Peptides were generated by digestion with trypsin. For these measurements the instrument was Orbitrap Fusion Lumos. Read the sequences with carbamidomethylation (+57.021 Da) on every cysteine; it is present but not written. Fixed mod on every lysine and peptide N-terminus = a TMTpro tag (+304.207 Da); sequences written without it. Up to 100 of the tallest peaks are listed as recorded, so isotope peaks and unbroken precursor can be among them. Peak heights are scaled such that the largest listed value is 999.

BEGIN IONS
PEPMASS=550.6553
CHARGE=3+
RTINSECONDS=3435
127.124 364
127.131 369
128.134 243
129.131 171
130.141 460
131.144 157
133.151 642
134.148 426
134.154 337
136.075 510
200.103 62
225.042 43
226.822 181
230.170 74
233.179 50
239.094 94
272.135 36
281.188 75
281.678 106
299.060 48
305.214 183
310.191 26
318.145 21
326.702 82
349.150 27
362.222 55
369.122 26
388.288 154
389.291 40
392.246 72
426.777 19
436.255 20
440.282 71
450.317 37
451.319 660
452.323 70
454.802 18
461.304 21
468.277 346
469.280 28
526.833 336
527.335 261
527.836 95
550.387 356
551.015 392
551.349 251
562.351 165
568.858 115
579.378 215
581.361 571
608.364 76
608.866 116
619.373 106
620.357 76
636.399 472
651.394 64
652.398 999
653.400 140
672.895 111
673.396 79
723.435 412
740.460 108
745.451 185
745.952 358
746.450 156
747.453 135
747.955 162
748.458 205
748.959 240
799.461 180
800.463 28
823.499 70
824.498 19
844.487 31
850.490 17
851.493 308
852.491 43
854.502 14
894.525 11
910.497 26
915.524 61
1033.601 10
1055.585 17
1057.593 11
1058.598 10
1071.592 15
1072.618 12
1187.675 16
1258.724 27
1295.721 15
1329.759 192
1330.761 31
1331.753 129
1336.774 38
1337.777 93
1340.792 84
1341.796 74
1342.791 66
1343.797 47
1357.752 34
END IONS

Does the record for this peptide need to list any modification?
No, there is none to report.

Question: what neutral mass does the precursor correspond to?
Multiplying (m/z − 1.00728) by 3 gives a neutral mass of 1648.944 Da.

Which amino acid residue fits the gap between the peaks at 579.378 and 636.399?
The difference is 57.021, which corresponds to glycine (G), residue mass 57.021.

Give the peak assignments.
mz,ion
652.398,b3
451.319,y1
133.151,reporter ion
581.361,b2
136.075,Imm-Y
636.399,y3
130.141,reporter ion
134.148,reporter ion
723.435,b4
127.131,reporter ion
127.124,reporter ion
468.277,b1
134.154,reporter ion
851.493,b5
128.134,reporter ion
579.378,y2
305.214,cleaved tag
799.461,y4
129.131,reporter ion
562.351,y2-NH3
131.144,reporter ion
653.400,b3+i
281.678,y2-NH3²⁺
619.373,y3-NH3
440.282,a1
452.323,y1+i
823.499,a5
200.103,int(AQ)
852.491,b5+i
469.280,b1+i
800.463,y4+i
349.150,int(QYG)
310.191,y3-NH3²⁺
910.497,y5-NH3
824.498,a5+i

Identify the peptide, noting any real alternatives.
YLAAQYGQK - very high

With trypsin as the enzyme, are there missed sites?
Missed sites: 0.

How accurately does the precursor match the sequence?
The m/z calculates to 550.6551, so the error is +0.4 ppm.

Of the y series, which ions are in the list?
y1, y2, y3 and y4.

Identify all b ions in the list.
b1, b2, b3, b4 and b5.